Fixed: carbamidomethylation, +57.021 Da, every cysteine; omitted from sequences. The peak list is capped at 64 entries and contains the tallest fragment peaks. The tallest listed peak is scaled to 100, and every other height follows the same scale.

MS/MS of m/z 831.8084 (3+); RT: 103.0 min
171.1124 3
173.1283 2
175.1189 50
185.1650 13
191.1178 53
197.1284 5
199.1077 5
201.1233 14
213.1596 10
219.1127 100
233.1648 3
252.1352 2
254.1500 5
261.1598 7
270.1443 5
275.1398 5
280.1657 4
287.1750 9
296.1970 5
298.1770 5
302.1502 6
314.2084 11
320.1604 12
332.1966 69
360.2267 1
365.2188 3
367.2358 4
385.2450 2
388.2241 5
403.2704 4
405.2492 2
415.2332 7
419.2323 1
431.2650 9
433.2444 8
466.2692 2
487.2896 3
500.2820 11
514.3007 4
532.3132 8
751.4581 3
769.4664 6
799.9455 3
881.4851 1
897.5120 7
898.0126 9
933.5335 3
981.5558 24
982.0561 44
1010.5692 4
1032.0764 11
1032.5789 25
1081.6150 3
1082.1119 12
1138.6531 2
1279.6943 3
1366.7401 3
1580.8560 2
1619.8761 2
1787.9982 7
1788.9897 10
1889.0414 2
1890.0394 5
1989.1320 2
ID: AFLVTPAPVTLSGELVELRPLDR, probability 90%
Calculated monoisotopic mass: 2492.4003 Da | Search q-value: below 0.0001 | Neutral mass: 2492.403 Da | Order not fixed by the main ion series: A1-F2, P6-A7, P8-E17, L18-R19, P20-D22
Assigned peaks: y1 +R (175.1189) | y4 +PLD (500.2820) | y6 +LR (769.4664) | y16^2 (897.5120) | y18^2 +PA (981.5558) | y19^2 +T (1032.0764) | y20^2 +V (1081.6150) | b2 +AF (219.1127) | b3 +L (332.1966) | b4 +V (431.2650) | b5 +T (532.3132) | y6-H2O (751.4581) | y7-NH3 (881.4851) | y11-NH3 (1279.6943) | y12-NH3 (1366.7401) | y14-NH3 (1580.8560) | b5-H2O (514.3007) | a2 (191.1178) | a4 (403.2704) | internal TP-CO (171.1124) | internal VT-CO (173.1283) | internal LV-CO (185.1650) | internal PV (197.1284) | internal TP (199.1077) | internal VT (201.1233) | internal LV (213.1596) | internal FL-CO (233.1648) | internal TPA-H2O (252.1352) | internal FL (261.1598) | internal TPA (270.1443) | internal VTP-H2O (280.1657) | internal LVT-H2O (296.1970) | internal VTP (298.1770) | internal LVT (314.2084) | internal FLV (360.2267) | internal PAPV (365.2188) | internal PAPVT (466.2692) | y16^2+i (898.0126) | y18^2+i (982.0561) | y19^2+i (1032.5789)

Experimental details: Species sampled: Microbacterium sp. Experimental condition: strain: HG3. The peptides result from digestion with trypsin. Spectrometer: Q Exactive HF.